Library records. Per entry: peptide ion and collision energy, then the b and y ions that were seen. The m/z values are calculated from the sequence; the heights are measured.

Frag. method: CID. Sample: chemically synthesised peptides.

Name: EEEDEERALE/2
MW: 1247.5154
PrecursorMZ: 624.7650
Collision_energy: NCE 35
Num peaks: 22
259.092 7 b2
261.145 15 y2
332.182 5 y3
373.688 3 y6 2+
388.135 3 b3
431.201 1 y7 2+
488.283 25 y4
494.696 18 b8 2+
495.722 10 y8 2+
503.162 9 b4
551.238 100 b9 2+
560.244 9 y9 2+
617.325 15 y5
632.205 2 b5
746.368 17 y6
761.247 6 b6
861.395 17 y7
917.348 11 b7
988.385 29 b8
990.437 17 y8
1101.469 38 b9
1119.480 2 y9

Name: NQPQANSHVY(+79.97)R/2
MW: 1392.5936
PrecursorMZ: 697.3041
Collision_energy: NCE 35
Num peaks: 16
243.109 5 b2
418.149 5 y2
517.217 2 y3
527.727 4 y8 2+
539.257 1 b5
576.253 100 y9 2+
640.283 2 y10 2+
653.300 1 b6
654.276 2 y4
740.332 1 b7
741.308 4 y5
855.351 5 y6
926.388 7 y7
976.460 3 b9
1151.499 29 y9
1219.489 1 b10

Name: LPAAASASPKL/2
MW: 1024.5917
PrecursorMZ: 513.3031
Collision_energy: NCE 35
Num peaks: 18
211.144 8 b2
260.197 2 y2
282.181 4 b3
353.218 6 b4
357.250 9 y3
424.255 8 b5
444.282 9 y4
447.756 17 b10 2+
456.761 100 y10 2+
582.325 4 b7
602.351 14 y6
669.357 8 b8
673.388 18 y7
744.425 10 y8
766.409 2 b9
815.462 23 y9
894.504 3 b10
912.515 6 y10

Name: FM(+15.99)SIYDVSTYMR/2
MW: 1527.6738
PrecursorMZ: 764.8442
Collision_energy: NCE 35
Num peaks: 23
295.111 18 b2
306.159 4 y2
382.143 9 b3
436.203 1 y7 2+
469.223 9 y3
495.227 10 b4
517.734 1 y8 2+
570.270 12 y4
617.792 3 y10 2+
657.302 59 y5
658.291 13 b5
691.310 10 y11 2+
756.371 37 y6
773.317 4 b6
871.398 35 y7
872.386 25 b7
959.418 4 b8
1034.461 100 y8
1060.466 2 b9
1147.545 16 y9
1223.529 2 b10
1234.577 83 y10
1354.569 7 b11

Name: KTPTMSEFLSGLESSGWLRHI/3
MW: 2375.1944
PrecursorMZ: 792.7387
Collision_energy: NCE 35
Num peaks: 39
269.161 2 y2
362.716 1 y5 2+
425.262 5 y3
478.259 3 y8 2+
538.346 5 y4
542.780 2 y9 2+
559.291 1 b5
590.289 3 b11 2+
599.322 4 y10 2+
627.833 5 y11 2+
646.323 6 b6
671.349 7 y12 2+
711.353 7 b13 2+
724.425 7 y5
727.891 17 y13 2+
754.869 11 b14 2+
775.365 44 b7
781.447 12 y6
801.425 3 y14 2+
826.895 2 b16 2+
865.947 2 y15 2+
868.479 5 y7
909.463 10 y16 2+
919.935 3 b17 2+
922.434 4 b8
955.511 6 y8
974.983 6 y17 2+
976.477 3 b18 2+
1025.507 5 y18 2+
1035.518 2 b9
1054.528 14 b19 2+
1074.033 100 y19 2+
1084.553 4 y9
1122.550 2 b10
1124.557 29 y20 2+
1179.571 1 b11
1254.659 3 y11
1292.656 1 b12
1341.691 3 y12

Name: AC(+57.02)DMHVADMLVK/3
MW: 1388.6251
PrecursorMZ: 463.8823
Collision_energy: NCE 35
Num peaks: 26
147.113 3 y1
232.075 12 b2
246.181 2 y2
303.170 1 y5 2+
308.104 9 b5 2+
347.102 10 b3
357.639 7 b6 2+
359.265 1 y3
388.223 7 y7 2+
393.157 3 b7 2+
450.671 6 b8 2+
456.752 19 y8 2+
478.142 2 b4
490.306 6 y4
516.191 2 b9 2+
522.272 46 y9 2+
572.733 3 b10 2+
579.786 100 y10 2+
605.333 7 y5
615.201 10 b5
622.267 3 b11 2+
659.801 71 y11 2+
676.370 17 y6
714.270 2 b6
775.438 9 y7
1144.458 1 b10

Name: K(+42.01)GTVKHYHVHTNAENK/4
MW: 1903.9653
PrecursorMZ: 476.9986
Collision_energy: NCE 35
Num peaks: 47
147.113 3 y1
186.120 1 b5 3+
228.134 16 b2
231.121 8 y4 2+
231.806 1 b6 3+
261.156 56 y2
278.676 4 b5 2+
329.182 21 b3
338.667 44 y6 2+
347.206 7 b6 2+
350.509 1 y9 3+
364.870 2 b9 3+
390.198 7 y3
404.863 25 y10 3+
407.196 11 y7 2+
410.556 35 b10 3+
428.250 24 b4
444.239 82 b11 3+
450.550 86 y11 3+
456.730 30 y8 2+
461.235 41 y4
482.253 15 b12 3+
497.267 12 b8 2+
505.932 49 b13 3+
525.260 26 y9 2+
526.271 12 y13 3+
546.801 13 b9 2+
548.946 100 b14 3+
556.345 14 b5
559.953 34 y14 3+
575.278 31 y5
578.961 61 y15 3+
586.961 42 b15 3+
606.791 51 y10 2+
615.331 67 b10 2+
675.321 44 y11 2+
676.326 30 y6
693.404 4 b6
722.876 9 b12 2+
739.368 2 y12 2+
758.394 21 b13 2+
788.903 2 y13 2+
813.385 11 y7
822.916 22 b14 2+
856.468 2 b7
912.453 2 y8
1049.512 1 y9

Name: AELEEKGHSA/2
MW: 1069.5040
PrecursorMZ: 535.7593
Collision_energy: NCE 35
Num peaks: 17
177.087 6 y2
201.087 29 b2
314.171 11 b3
371.167 7 y4
379.177 2 y7 2+
435.719 100 y8 2+
443.214 8 b4
447.719 29 b8 2+
491.235 71 b9 2+
499.262 16 y5
500.241 27 y9 2+
572.256 6 b5
628.305 25 y6
700.351 2 b6
757.373 32 b7
870.432 27 y8
894.432 18 b8

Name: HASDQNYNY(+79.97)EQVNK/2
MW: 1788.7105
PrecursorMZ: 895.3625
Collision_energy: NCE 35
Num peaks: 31
261.156 15 y2
296.135 6 b3
360.224 11 y3
411.162 39 b4
488.283 22 y4
539.221 20 b5
587.203 5 b9 2+
617.325 7 y5
651.725 10 b10 2+
653.264 20 b6
715.754 3 b11 2+
747.798 12 y11 2+
765.288 24 b12 2+
791.315 6 y12 2+
816.327 65 b7
822.310 12 b13 2+
826.833 21 y13 2+
860.355 38 y6
930.370 27 b8
974.398 36 y7
1137.461 45 y8
1173.400 24 b9
1251.504 46 y9
1302.442 32 b10
1379.563 5 y10
1430.501 33 b11
1494.590 26 y11
1529.569 48 b12
1581.622 100 y12
1643.612 16 b13
1652.659 5 y13

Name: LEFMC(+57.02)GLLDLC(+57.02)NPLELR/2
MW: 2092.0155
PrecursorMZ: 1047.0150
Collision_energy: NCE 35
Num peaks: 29
390.202 14 b3
417.246 18 y3
521.243 7 b4
530.330 11 y4
627.382 77 y5
678.371 4 y11 2+
681.273 20 b5
706.882 9 y12 2+
738.295 14 b6
741.425 54 y6
786.897 25 y13 2+
851.379 27 b7
852.418 54 y14 2+
901.456 100 y7
925.952 27 y15 2+
964.463 36 b8
990.473 5 y16 2+
1014.540 54 y8
1079.490 25 b9
1129.567 93 y9
1192.574 23 b10
1242.651 38 y10
1352.605 14 b11
1355.735 11 y11
1412.757 16 y12
1466.648 18 b12
1563.700 4 b13
1572.787 5 y13
1703.828 4 y14